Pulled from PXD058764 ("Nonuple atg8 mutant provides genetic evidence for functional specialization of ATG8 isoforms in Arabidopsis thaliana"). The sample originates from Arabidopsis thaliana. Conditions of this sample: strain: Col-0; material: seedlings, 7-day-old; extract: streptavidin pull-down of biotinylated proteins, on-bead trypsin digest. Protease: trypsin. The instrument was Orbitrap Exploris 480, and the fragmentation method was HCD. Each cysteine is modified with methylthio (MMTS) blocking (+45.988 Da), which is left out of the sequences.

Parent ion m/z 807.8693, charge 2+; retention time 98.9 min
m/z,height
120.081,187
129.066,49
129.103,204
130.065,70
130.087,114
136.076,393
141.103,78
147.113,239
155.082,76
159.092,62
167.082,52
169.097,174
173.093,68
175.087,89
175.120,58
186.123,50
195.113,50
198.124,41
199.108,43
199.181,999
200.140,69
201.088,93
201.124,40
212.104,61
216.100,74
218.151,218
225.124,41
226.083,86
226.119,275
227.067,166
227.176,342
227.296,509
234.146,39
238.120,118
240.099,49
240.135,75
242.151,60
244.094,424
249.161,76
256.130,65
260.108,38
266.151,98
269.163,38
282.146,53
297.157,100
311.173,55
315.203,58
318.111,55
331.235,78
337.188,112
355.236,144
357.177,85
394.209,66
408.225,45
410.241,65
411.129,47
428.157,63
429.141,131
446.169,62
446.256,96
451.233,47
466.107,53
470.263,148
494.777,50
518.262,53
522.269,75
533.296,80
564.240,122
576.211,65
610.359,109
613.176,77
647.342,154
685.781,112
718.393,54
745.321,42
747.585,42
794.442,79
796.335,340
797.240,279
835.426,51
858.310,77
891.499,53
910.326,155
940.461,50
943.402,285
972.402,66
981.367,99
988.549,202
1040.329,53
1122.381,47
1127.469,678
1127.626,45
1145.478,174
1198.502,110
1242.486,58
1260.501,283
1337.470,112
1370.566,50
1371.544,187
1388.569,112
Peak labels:
imm(F) 120.081
y1-H2O 129.103
y1-NH3 130.087
y1 147.113
imm(W) 159.092
a2 199.181
y2-H2O 200.140
y2-NH3 201.124
int(QD-CO) 216.100
y2 218.151
b2 227.176
int(IQ) 242.151
int(QD) 244.094
int(DW(ox)) 318.111
y3 331.235
b3 355.236
int(IQD) 357.177
int(QDW(ox)) 446.169
int(CNSD) 466.107
b4 470.263
y5 533.296
y9-H2O++ 564.240
y6 647.342
y11-H2O++ 685.781
y7 796.335
y8 943.402
y9-H2O 1127.469
y9 1145.478
y10-H2O 1242.486
y10 1260.501
y11-H2O 1370.566
y11-NH3 1371.544
y11 1388.569
Candidate: LIQDW(ox)FCNSDIAK [highly likely]
Modifications: oxidation on W5 | Chemical formula: C71H107N17O22S2 | Theoretical neutral mass: 1613.7218 Da | Explained intensity: 51% | Backbone bonds with an ion: 10 of 12 | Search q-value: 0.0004 | Neutral mass: 1613.724 Da | Order not shown by the fragments: S9-D10